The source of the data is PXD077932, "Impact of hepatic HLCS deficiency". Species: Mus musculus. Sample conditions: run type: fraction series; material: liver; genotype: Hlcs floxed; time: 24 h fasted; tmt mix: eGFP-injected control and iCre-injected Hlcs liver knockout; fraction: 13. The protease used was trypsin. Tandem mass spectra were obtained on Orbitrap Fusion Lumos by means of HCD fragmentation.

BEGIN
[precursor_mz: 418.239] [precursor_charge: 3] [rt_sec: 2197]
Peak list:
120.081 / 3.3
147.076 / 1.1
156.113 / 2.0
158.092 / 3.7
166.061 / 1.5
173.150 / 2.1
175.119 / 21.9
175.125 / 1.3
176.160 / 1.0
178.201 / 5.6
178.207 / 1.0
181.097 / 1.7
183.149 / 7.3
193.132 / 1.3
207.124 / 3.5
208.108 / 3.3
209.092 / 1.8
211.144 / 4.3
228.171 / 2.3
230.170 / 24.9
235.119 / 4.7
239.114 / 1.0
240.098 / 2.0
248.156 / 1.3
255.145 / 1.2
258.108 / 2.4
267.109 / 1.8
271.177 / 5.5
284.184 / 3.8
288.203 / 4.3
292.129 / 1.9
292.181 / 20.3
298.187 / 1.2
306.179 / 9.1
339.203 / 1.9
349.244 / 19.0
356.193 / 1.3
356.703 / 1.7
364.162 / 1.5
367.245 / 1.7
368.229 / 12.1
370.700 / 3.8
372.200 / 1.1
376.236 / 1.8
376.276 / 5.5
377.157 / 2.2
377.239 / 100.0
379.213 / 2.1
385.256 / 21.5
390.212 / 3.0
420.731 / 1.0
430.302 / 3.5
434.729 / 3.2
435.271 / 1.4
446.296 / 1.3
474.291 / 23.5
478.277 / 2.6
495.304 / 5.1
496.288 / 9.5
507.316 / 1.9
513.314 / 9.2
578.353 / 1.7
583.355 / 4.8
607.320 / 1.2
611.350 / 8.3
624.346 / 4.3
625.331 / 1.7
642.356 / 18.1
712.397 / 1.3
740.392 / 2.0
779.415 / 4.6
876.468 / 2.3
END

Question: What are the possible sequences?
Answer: [+229.1629]-FPHEQPLR, very high

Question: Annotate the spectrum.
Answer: 120.081 immonium F, 158.092 y1-NH3, 175.119 y1, 183.149 int(PL-CO), 193.132 y3^2, 207.124 int(PH-CO), 211.144 int(PL), 230.170 intact tag, 235.119 int(PH), 239.114 int(HE-CO), 240.098 int(EQ-H2O), 258.108 int(EQ), 267.109 int(HE), 271.177 y2-NH3, 288.203 y2, 306.179 b3^2, 339.203 int(QPL), 349.244 a1, 364.162 int(PHE), 367.245 y3-H2O, 368.229 y3-NH3, 370.700 b4^2, 377.239 b1, 385.256 y3, 390.212 y6^2, 434.729 b5^2, 446.296 a2, 474.291 b2, 495.304 y4-H2O, 496.288 y4-NH3, 513.314 y4, 583.355 a3, 611.350 b3, 624.346 y5-H2O, 625.331 y5-NH3, 642.356 y5, 712.397 a4, 740.392 b4, 779.415 y6, 876.468 y7